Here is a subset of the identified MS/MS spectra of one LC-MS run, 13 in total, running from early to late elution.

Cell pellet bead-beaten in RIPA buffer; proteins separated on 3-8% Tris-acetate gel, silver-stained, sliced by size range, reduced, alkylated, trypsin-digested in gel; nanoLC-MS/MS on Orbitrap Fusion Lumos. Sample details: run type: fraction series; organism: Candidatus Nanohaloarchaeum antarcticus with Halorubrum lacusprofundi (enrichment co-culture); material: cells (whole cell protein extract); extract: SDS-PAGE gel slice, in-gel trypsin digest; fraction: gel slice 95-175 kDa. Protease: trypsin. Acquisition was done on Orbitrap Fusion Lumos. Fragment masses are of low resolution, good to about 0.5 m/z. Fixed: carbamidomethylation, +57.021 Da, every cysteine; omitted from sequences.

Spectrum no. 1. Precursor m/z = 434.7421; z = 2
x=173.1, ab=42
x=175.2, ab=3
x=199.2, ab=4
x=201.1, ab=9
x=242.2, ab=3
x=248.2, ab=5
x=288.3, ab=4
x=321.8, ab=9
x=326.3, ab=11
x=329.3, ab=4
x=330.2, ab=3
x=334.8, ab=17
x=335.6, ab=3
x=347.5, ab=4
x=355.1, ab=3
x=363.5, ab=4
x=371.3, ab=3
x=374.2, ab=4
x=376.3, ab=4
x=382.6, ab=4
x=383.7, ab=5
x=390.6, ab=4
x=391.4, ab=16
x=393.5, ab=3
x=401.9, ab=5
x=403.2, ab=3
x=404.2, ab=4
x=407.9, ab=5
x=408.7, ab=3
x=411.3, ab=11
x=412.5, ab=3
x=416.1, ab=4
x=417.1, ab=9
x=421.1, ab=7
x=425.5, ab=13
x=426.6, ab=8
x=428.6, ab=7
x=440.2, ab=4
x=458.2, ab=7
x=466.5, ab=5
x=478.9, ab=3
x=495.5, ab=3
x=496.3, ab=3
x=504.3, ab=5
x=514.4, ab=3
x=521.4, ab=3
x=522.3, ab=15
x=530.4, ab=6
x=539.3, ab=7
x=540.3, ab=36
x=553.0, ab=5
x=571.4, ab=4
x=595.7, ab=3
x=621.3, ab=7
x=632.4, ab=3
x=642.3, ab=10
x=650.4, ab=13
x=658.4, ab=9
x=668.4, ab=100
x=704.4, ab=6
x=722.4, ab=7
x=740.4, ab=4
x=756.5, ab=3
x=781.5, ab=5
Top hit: SLKEYTK
Estimated probability: 99%
Could also be: none
Monoisotopic mass: 867.4702 Da
Measured neutral mass: 867.470 Da
Interpreted peaks: 173.1 [a2+] | 201.1 [b2+] | 248.2 [y2+] | 329.3 [b3+] | 334.8 [y5++] | 391.4 [y6++] | 411.3 [y3+] | 412.5 [y3+ isotope] | 425.5 [prec-H2O++] | 440.2 [b4-H2O+] | 458.2 [b4+] | 522.3 [y4-H2O+] | 540.3 [y4+] | 621.3 [b5+] | 650.4 [y5-H2O+] | 668.4 [y5+] | 704.4 [b6-H2O+] | 722.4 [b6+] | 781.5 [y6+]

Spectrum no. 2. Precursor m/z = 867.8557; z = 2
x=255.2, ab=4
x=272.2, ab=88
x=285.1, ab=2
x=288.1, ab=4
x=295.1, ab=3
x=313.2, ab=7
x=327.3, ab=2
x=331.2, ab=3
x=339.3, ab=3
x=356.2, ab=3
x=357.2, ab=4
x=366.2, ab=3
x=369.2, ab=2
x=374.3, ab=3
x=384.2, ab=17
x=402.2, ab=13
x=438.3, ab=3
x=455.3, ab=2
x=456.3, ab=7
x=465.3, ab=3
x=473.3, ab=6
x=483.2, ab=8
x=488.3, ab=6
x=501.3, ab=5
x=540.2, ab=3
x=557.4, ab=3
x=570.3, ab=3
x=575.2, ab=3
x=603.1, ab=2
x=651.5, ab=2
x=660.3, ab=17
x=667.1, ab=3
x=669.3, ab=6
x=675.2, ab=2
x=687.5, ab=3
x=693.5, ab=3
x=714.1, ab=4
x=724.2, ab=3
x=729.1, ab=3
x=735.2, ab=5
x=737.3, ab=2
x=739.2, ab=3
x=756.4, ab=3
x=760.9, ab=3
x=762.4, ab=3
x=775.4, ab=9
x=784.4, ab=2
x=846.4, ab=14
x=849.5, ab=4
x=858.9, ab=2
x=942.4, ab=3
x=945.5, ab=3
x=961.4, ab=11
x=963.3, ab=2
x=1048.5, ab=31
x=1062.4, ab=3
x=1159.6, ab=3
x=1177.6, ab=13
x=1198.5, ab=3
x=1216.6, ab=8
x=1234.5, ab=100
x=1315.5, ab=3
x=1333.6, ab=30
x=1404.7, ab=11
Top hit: GGSEAVGESDADGDTDPR
Estimated probability: 99%
Could also be: none
Monoisotopic mass: 1733.6976 Da
Measured neutral mass: 1733.697 Da
Interpreted peaks: 255.2 [y2-NH3+] | 272.2 [y2+] | 313.2 [b4-H2O+] | 331.2 [b4+] | 369.2 [y3-H2O+] | 374.3 [a5+] | 384.2 [b5-H2O+] | 402.2 [b5+] | 473.3 [a6+] | 483.2 [b6-H2O+] | 488.3 [y4+] | 501.3 [b6+] | 540.2 [b7-H2O+] | 660.3 [y6+] | 669.3 [b8-H2O+] | 687.5 [b8+] | 756.4 [b9-H2O+] | 775.4 [y7+] | 846.4 [y8+] | 858.9 [prec-H2O++] | 942.4 [b11-H2O+] | 961.4 [y9+] | 1048.5 [y10+] | 1177.6 [y11+] | 1216.6 [y12-H2O+] | 1234.5 [y12+] | 1315.5 [y13-H2O+] | 1333.6 [y13+] | 1404.7 [y14+]

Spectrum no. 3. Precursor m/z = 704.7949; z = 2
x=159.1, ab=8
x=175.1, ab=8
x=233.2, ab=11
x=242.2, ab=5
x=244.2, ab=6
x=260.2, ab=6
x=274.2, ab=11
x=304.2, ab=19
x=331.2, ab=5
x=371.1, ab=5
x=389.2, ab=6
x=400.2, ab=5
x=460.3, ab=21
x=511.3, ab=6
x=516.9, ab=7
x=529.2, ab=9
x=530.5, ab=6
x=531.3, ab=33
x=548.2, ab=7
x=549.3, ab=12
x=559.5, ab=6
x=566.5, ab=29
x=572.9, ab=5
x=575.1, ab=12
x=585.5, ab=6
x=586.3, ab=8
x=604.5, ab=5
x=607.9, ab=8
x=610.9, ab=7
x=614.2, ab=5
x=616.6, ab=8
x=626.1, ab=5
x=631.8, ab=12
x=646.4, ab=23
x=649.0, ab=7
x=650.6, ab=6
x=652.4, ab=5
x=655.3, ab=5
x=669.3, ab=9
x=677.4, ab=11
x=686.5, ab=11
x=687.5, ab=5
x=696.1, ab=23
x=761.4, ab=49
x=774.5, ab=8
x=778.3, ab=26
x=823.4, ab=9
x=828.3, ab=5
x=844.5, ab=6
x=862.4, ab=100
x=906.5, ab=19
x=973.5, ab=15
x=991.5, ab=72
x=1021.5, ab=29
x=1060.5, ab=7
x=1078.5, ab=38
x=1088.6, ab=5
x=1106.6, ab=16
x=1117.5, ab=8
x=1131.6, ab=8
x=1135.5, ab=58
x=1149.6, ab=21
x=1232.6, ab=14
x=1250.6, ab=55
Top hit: SADGSETDDAGLDR
Estimated probability: 99%
Could also be: none
Monoisotopic mass: 1407.5750 Da
Measured neutral mass: 1407.575 Da
Interpreted peaks: 159.1 [b2+] | 175.1 [y1+] | 274.2 [b3+] | 331.2 [b4+] | 400.2 [b5-H2O+] | 460.3 [y4+] | 529.2 [b6-H2O+] | 531.3 [y5+] | 626.1 [y12++] | 646.4 [y6+] | 696.1 [prec-H2O++] | 761.4 [y7+] | 844.5 [y8-H2O+] | 862.4 [y8+] | 973.5 [y9-H2O+] | 991.5 [y9+] | 1060.5 [y10-H2O+] | 1078.5 [y10+] | 1117.5 [y11-H2O+] | 1135.5 [y11+] | 1232.6 [y12-H2O+] | 1250.6 [y12+]

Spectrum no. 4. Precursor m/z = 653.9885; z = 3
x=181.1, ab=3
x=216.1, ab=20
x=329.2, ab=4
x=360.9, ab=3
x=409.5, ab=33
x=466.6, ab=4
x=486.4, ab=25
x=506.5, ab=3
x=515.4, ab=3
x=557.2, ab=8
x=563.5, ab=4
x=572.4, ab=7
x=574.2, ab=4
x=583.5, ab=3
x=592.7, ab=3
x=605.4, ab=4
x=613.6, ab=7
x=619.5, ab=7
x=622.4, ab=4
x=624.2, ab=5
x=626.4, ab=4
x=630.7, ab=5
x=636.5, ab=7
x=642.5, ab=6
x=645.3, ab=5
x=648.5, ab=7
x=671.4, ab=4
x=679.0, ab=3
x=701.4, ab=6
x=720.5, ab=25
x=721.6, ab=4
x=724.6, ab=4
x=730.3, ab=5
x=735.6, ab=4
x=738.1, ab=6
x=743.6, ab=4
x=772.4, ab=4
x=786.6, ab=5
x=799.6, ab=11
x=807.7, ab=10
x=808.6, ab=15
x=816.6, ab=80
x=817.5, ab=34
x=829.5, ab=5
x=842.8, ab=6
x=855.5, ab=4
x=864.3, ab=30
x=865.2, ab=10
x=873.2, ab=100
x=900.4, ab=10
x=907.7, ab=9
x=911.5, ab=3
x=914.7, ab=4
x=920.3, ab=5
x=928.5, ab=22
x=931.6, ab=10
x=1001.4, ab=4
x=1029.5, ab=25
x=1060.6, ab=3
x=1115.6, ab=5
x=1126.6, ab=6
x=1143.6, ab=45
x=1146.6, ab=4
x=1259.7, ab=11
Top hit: SQLGDRDGAENPPHPIEK
Estimated probability: 99%
Could also be: none
Monoisotopic mass: 1958.9446 Da
Measured neutral mass: 1958.944 Da
Interpreted peaks: 216.1 [b2+] | 329.2 [b3+] | 360.9 [y6++] | 409.5 [y7++] | 486.4 [y4+] | 515.4 [b10++] | 572.4 [b11++] | 605.4 [y5-H2O+] | 720.5 [y6+] | 721.6 [y6+ isotope] | 738.1 [b14++] | 772.4 [b7+] | 786.6 [b15++] | 799.6 [y7-H2O+] | 807.7 [y15-H2O++ or y15-NH3++] | 816.6 [y15++] | 817.5 [y7+] | 829.5 [b8+] | 873.2 [y16++] | 900.4 [b9+] | 907.7 [b17++] | 931.6 [y8+] | 1029.5 [b10+] | 1060.6 [y9+] | 1126.6 [b11-NH3+] | 1143.6 [b11+]

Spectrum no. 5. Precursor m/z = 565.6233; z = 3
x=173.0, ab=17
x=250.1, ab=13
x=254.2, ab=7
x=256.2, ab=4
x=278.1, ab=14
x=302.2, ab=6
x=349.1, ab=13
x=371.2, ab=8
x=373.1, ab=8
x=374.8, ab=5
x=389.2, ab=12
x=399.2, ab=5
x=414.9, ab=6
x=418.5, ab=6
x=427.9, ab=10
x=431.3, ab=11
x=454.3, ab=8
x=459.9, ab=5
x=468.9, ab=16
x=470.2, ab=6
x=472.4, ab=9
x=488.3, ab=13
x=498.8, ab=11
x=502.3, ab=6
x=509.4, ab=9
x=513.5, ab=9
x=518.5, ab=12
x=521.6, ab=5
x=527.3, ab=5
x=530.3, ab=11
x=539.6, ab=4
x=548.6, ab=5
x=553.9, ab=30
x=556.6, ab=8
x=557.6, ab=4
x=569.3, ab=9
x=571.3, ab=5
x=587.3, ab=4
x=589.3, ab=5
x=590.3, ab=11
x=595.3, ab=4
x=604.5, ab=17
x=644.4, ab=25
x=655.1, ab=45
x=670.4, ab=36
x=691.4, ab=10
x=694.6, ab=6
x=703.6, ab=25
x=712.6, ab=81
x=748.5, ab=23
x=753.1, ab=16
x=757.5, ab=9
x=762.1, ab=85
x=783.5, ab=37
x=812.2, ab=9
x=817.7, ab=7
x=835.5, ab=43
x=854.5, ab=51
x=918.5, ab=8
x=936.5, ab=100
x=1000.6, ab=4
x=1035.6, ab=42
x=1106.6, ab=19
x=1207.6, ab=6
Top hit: ATVDTTAVTSGTGETKR
Estimated probability: 99%
Could also be: none
Monoisotopic mass: 1693.8483 Da
Measured neutral mass: 1693.848 Da
Interpreted peaks: 173.0 [b2+] | 254.2 [b3-H2O+] | 371.2 [b8-H2O++] | 374.8 [y7++] | 418.5 [y8++] | 459.9 [y9-H2O++] | 468.9 [y9++] | 470.2 [b5-H2O+] | 488.3 [b5+] | 509.4 [y10-H2O++] | 518.5 [y10++] | 571.3 [b6-H2O+] | 589.3 [b6+] | 590.3 [y5+] | 604.5 [y12++] | 655.1 [y13++] | 691.4 [y6+] | 703.6 [y14-H2O++] | 712.6 [y14++] | 748.5 [y7+] | 753.1 [y15-H2O++] | 762.1 [y15++] | 835.5 [y8+] | 918.5 [y9-H2O+] | 936.5 [y9+] | 1035.6 [y10+] | 1106.6 [y11+] | 1207.6 [y12+]

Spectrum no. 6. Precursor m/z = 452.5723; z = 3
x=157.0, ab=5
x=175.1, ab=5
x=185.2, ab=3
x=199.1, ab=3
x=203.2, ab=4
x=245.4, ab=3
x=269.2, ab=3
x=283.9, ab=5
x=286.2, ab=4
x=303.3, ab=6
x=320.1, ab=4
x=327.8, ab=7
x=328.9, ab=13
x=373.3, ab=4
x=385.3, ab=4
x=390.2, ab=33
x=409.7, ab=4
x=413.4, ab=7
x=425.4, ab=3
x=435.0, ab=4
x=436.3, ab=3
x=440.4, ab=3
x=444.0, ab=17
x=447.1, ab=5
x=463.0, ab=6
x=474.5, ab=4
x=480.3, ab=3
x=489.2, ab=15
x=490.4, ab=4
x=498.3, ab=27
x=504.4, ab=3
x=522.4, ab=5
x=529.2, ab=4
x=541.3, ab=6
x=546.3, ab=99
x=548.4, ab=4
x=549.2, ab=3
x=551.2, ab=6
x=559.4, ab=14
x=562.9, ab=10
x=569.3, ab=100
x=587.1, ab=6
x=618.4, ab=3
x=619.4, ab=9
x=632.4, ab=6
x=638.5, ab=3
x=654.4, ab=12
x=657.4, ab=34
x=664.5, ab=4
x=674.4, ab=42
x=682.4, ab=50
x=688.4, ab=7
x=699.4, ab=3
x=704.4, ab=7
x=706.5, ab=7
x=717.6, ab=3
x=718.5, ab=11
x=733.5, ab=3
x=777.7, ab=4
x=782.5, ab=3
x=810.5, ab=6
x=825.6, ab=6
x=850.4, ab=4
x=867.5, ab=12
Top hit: ERPDALQGVSQR
Estimated probability: 99%
Could also be: none
Monoisotopic mass: 1354.6953 Da
Measured neutral mass: 1354.695 Da
Interpreted peaks: 175.1 [y1+] | 303.3 [y2+] | 328.9 [y6-H2O++] | 390.2 [y3+] | 489.2 [y4+] | 490.4 [y4+ isotope] | 498.3 [b4+] | 546.3 [y5+] | 551.2 [b5-H2O+] | 569.3 [b5+] | 654.4 [a6+] | 657.4 [y6-NH3+] | 674.4 [y6+] | 682.4 [b6+] | 810.5 [b7+] | 867.5 [b8+]

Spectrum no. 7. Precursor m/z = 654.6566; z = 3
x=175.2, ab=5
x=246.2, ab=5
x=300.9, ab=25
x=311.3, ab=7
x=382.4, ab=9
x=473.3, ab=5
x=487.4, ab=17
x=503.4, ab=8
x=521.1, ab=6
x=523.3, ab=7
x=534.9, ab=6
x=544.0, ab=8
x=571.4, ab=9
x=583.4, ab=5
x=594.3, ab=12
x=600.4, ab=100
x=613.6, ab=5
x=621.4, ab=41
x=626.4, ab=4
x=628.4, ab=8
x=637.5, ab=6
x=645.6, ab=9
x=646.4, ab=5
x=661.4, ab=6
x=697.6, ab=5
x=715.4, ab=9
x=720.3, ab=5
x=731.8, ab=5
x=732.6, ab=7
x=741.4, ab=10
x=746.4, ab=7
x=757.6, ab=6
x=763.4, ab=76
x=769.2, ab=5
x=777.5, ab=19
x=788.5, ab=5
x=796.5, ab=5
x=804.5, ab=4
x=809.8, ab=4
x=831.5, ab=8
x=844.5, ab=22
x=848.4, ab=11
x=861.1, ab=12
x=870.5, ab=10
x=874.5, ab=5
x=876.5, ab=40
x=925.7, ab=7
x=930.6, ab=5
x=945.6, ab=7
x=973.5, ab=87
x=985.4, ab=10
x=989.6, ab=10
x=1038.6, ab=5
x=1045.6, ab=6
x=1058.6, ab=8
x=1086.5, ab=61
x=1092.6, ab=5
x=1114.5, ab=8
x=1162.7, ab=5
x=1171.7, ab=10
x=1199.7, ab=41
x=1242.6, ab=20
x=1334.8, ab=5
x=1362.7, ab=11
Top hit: VREADGSEELLYPQEAR
Estimated probability: 99%
Could also be: none
Monoisotopic mass: 1960.9490 Da
Measured neutral mass: 1960.948 Da
Interpreted peaks: 175.2 [y1+] | 246.2 [y2+] | 300.9 [y5++] | 382.4 [y6++] | 487.4 [b9++] | 503.4 [y4+] | 534.9 [b10-H2O++] | 544.0 [b10++] | 571.4 [b5+] | 583.4 [y5-NH3+] | 600.4 [y5+] | 628.4 [b6+] | 715.4 [b7+] | 746.4 [y6-NH3+] | 763.4 [y6+] | 844.5 [b8+] | 876.5 [y7+] | 973.5 [b9+] | 989.6 [y8+] | 1058.6 [a10+] | 1086.5 [b10+] | 1171.7 [a11+] | 1199.7 [b11+] | 1334.8 [y11+] | 1362.7 [b12+]

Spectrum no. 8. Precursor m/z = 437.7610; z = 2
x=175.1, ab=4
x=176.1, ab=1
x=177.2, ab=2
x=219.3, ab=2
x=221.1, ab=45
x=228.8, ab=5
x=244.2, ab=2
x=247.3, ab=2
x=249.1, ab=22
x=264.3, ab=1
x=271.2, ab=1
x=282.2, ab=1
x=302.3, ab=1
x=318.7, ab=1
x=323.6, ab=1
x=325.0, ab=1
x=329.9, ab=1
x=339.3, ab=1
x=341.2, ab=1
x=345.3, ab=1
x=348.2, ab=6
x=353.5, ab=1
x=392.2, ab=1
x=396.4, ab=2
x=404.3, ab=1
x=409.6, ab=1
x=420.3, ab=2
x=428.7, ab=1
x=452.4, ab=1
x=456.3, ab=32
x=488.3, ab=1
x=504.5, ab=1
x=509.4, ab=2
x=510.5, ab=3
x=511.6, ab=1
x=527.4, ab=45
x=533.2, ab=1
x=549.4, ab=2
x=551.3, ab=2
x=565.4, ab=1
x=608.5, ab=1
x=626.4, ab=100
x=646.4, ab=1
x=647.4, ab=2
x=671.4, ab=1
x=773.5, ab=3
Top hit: TFVAPAIR
Estimated probability: 99%
Could also be: none
Monoisotopic mass: 873.5072 Da
Measured neutral mass: 873.507 Da
Interpreted peaks: 175.1 [y1+] | 221.1 [a2+] | 228.8 [y4++] | 249.1 [b2+] | 348.2 [b3+] | 456.3 [y4+] | 509.4 [y5-H2O+] | 527.4 [y5+] | 626.4 [y6+] | 773.5 [y7+]

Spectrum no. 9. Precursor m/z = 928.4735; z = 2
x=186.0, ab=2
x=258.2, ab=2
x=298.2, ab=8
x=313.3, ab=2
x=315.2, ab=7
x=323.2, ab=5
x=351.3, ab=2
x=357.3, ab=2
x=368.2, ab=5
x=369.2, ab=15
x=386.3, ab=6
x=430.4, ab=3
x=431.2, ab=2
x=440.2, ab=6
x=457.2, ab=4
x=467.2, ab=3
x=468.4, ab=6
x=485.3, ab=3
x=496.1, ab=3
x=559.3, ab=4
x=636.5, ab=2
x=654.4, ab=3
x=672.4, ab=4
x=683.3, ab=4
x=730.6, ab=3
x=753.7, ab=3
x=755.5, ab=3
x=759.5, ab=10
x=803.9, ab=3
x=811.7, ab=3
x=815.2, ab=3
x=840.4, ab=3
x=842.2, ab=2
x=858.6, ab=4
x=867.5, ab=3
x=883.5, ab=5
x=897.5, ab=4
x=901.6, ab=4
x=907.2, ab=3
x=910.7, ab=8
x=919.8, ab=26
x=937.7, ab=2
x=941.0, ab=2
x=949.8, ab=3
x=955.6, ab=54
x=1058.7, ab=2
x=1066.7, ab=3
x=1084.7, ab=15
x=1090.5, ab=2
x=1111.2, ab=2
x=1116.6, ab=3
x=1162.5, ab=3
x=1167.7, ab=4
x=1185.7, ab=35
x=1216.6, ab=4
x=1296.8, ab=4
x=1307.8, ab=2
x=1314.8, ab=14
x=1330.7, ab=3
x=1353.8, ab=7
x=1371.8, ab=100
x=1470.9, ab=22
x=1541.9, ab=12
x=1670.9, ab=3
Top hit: QGEAVGETEPVSIEAIAR
Estimated probability: 99%
Could also be: none
Monoisotopic mass: 1854.9323 Da
Measured neutral mass: 1854.932 Da
Interpreted peaks: 298.2 [b3-NH3+] | 315.2 [b3+] | 368.2 [b4-H2O+] | 369.2 [b4-NH3+] | 386.3 [b4+] | 430.4 [y4+] | 457.2 [a5+] | 467.2 [b5-H2O+] | 468.4 [b5-NH3+] | 485.3 [b5+] | 559.3 [y5+] | 672.4 [y6+] | 755.5 [b8-NH3+] | 759.5 [y7+] | 858.6 [y8+] | 883.5 [b9-H2O+] | 919.8 [prec-H2O++] | 937.7 [y9-H2O+] | 955.6 [y9+] | 1066.7 [y10-H2O+] | 1084.7 [y10+] | 1185.7 [y11+] | 1296.8 [y12-H2O+] | 1314.8 [y12+] | 1353.8 [y13-H2O+] | 1371.8 [y13+] | 1470.9 [y14+] | 1541.9 [y15+] | 1670.9 [y16+]

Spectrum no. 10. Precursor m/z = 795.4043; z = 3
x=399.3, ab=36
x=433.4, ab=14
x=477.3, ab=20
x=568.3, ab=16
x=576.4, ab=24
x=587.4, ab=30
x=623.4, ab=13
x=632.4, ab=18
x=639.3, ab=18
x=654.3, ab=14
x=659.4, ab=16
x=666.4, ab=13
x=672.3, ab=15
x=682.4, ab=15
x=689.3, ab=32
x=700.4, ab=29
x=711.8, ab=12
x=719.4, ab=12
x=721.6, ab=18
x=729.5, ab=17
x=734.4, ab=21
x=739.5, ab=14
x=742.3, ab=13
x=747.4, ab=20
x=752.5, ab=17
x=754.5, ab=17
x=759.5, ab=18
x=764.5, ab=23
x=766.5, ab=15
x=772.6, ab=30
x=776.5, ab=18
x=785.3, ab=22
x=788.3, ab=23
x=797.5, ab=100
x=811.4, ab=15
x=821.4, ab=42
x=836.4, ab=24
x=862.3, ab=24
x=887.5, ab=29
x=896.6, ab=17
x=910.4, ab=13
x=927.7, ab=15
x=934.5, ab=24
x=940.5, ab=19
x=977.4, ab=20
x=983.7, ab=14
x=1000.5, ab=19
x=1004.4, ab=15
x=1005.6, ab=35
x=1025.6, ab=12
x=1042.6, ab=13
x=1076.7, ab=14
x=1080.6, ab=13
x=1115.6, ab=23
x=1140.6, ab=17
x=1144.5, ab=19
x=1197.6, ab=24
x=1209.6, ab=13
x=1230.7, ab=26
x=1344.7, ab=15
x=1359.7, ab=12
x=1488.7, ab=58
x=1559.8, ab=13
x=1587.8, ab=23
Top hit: RYLPEIDLDDEEVPPSLIDR
Estimated probability: 99%
Could also be: none
Monoisotopic mass: 2383.1907 Da
Measured neutral mass: 2383.191 Da
Interpreted peaks: 399.3 [y7++] | 433.4 [b3+] | 659.4 [b5+] | 700.4 [y6+] | 754.5 [b6-H2O+] | 772.6 [b6+] | 797.5 [y7+] | 887.5 [b7+] | 896.6 [y8+] | 1000.5 [b8+] | 1025.6 [y9+] | 1115.6 [b9+] | 1230.7 [b10+] | 1359.7 [b11+] | 1488.7 [b12+] | 1587.8 [b13+]

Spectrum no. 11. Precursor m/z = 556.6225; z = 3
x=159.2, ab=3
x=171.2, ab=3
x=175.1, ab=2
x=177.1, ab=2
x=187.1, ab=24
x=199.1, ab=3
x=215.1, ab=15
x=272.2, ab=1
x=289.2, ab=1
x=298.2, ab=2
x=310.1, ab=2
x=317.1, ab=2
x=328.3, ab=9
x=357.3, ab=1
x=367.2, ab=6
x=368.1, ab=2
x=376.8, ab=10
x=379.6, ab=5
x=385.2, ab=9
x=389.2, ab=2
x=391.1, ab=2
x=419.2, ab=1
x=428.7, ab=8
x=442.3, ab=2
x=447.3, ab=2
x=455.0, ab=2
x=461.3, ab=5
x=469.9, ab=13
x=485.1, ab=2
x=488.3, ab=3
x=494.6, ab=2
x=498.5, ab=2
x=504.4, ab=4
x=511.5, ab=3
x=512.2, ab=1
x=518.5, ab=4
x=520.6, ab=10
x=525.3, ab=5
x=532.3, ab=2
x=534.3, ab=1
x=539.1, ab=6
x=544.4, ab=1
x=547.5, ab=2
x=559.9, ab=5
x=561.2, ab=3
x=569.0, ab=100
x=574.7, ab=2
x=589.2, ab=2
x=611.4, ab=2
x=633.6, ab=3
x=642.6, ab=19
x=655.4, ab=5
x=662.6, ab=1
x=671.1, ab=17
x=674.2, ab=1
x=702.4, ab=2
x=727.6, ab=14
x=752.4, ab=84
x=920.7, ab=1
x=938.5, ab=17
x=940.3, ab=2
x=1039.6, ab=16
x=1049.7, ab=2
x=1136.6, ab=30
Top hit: DVLGFPTWPHETLR
Estimated probability: 99%
Could also be: none
Monoisotopic mass: 1666.8467 Da
Measured neutral mass: 1666.846 Da
Interpreted peaks: 159.2 [W immonium] | 175.1 [y1+] | 187.1 [a2+] | 215.1 [b2+] | 328.3 [b3+] | 367.2 [b4-H2O+] | 368.1 [b4-H2O+ isotope] | 376.8 [y6++] | 379.6 [y9+++] | 385.2 [b4+] | 389.2 [y3+] | 428.7 [y10+++] | 469.9 [y7++] | 511.5 [y8-H2O++] | 520.6 [y8++] | 559.9 [y9-H2O++] | 569.0 [y9++] | 642.6 [y10++] | 655.4 [y5+] | 671.1 [y11++] | 727.6 [y12++] | 752.4 [y6+] | 938.5 [y7+] | 1039.6 [y8+] | 1136.6 [y9+]

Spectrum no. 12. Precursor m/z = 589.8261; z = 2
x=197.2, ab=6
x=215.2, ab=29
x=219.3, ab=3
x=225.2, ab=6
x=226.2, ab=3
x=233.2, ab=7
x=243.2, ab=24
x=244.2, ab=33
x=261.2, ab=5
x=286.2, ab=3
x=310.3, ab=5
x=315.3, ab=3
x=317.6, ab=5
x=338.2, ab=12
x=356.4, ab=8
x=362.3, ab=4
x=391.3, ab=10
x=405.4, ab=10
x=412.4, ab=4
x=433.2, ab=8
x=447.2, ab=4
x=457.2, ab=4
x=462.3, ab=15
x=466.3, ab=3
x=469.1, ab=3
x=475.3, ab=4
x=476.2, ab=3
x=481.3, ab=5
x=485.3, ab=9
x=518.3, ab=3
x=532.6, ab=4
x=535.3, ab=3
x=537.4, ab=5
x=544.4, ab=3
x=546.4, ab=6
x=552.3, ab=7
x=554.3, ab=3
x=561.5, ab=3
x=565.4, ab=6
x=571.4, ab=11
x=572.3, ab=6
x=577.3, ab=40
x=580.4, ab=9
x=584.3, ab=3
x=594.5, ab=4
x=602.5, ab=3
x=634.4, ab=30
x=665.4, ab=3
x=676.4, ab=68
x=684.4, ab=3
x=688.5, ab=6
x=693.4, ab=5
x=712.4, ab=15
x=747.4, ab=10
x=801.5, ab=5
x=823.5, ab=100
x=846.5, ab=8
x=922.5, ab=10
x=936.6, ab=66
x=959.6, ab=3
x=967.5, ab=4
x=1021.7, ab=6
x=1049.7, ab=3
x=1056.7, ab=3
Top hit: ELLFVDAFPK
Estimated probability: 99%
Could also be: none
Monoisotopic mass: 1177.6383 Da
Measured neutral mass: 1177.638 Da
Interpreted peaks: 215.2 [a2+] | 225.2 [b2-H2O+] | 243.2 [b2+] | 244.2 [y2+] | 338.2 [b3-H2O+] | 356.4 [b3+] | 391.3 [y3+] | 412.4 [y7++] | 462.3 [y4+] | 475.3 [a4+] | 485.3 [b4-H2O+] | 577.3 [y5+] | 584.3 [b5-H2O+] | 602.5 [b5+] | 676.4 [y6+] | 823.5 [y7+] | 936.6 [y8+] | 1049.7 [y9+]

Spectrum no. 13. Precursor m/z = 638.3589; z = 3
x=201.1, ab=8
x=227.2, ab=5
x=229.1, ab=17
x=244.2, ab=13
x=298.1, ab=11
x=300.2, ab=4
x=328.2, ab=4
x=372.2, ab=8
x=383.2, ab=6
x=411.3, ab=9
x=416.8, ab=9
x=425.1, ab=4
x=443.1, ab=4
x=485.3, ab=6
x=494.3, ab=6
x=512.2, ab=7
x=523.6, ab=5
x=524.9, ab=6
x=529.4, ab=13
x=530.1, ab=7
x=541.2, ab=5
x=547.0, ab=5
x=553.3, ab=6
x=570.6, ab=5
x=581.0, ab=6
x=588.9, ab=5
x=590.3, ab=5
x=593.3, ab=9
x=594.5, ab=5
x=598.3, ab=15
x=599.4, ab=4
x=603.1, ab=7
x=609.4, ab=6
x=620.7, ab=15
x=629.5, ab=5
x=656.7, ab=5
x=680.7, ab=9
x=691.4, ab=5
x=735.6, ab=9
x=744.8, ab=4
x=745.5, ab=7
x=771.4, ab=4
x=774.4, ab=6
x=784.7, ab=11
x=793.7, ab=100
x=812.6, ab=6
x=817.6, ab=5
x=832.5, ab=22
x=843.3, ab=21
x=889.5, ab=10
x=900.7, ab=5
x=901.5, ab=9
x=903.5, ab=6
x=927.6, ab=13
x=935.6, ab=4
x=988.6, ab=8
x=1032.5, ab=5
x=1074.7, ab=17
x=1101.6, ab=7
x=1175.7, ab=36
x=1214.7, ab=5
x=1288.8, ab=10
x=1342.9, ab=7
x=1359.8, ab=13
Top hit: LDVPEALTFDDVLLKPK
Estimated probability: 99%
Could also be: none
Monoisotopic mass: 1912.0557 Da
Measured neutral mass: 1912.055 Da
Interpreted peaks: 201.1 [a2+] | 227.2 [y2-NH3+] | 229.1 [b2+] | 244.2 [y2+] | 328.2 [b3+] | 372.2 [y3+] | 411.3 [b8-H2O++] | 598.3 [y5+] | 599.4 [y5+ isotope] | 680.7 [y12++] | 771.4 [b14++] | 784.7 [y14-H2O++] | 793.7 [y14++] | 812.6 [y7+] | 843.3 [y15++] | 900.7 [y16++] | 927.6 [y8+] | 1074.7 [y9+] | 1101.6 [b10+] | 1175.7 [y10+] | 1288.8 [y11+] | 1359.8 [y12+]